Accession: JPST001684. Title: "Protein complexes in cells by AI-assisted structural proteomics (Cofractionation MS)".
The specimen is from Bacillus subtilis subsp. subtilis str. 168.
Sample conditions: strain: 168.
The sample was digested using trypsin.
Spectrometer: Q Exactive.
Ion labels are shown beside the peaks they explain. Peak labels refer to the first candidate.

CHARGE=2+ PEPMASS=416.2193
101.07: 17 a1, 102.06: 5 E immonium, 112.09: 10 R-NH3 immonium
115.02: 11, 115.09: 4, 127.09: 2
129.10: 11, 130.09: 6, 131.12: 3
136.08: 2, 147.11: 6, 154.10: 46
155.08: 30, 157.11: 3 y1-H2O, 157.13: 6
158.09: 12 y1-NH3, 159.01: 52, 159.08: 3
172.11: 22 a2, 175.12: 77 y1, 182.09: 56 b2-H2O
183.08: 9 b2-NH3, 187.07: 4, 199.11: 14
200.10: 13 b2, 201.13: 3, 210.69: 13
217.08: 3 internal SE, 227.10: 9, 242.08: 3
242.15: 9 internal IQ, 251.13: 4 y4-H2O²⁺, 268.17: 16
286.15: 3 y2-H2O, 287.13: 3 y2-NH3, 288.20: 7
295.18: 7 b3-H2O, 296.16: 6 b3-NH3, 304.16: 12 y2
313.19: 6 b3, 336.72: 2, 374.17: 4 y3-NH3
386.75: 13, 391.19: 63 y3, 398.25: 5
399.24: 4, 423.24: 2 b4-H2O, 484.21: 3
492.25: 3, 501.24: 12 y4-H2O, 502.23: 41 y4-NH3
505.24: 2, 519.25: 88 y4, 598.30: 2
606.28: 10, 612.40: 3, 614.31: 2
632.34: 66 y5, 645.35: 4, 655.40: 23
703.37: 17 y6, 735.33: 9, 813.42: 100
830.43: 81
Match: QAIQSER (confidence 99%)
Calculated monoisotopic mass: 830.4246 Da | Precursor error: -0.7 ppm | Bonds covered: 6 of 6 | From protein: Flagellar secretion chaperone FliS (fliS, P39739) | Position in protein: 117-123 | Organism: Bacillus subtilis